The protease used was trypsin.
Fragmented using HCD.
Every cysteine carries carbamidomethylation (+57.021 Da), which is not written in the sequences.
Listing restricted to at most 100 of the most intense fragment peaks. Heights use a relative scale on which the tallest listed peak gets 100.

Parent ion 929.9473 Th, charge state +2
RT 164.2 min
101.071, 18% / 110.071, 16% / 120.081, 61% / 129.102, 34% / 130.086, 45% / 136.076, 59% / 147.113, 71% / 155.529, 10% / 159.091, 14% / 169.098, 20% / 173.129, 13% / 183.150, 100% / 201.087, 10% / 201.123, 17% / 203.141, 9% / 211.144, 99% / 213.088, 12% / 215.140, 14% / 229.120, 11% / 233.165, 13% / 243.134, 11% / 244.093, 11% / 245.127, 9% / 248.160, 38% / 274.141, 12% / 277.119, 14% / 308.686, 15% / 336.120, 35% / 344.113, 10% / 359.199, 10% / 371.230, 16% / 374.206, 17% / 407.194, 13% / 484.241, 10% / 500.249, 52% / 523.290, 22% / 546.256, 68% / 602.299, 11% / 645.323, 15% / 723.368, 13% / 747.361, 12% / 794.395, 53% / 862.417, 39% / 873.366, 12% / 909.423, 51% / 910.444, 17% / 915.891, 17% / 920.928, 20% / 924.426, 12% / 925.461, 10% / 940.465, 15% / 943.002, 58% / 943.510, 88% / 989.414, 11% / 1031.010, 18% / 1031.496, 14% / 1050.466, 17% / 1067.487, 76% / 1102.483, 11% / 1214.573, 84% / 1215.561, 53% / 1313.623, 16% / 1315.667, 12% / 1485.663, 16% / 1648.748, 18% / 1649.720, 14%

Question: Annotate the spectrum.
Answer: 101.071 is Q immonium, 120.081 is F immonium, 129.102 is y1-H2O, 130.086 is y1-NH3, 136.076 is Y immonium, 147.113 is y1, 183.150 is a2, 201.087 is AE internal, 211.144 is b2, 248.160 is y2, 277.119 is EF internal, 336.120 is YGD internal, 359.199 is y3-NH3, 374.206 is b3, 523.290 is y4, 546.256 is b5, 645.323 is b6, 723.368 is y6, 794.395 is y7, 909.423 is y8, 920.928 is parent-H2O 2+, 1050.466 is y10-NH3, 1067.487 is y10, 1214.573 is y11, 1313.623 is y12, 1485.663 is y14, 1648.748 is y15

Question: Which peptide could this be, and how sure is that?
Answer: PLYGDVFGTN[Deamidated]AAEFQTK
Confidence in the match: high, 99%
Alternative assignments: -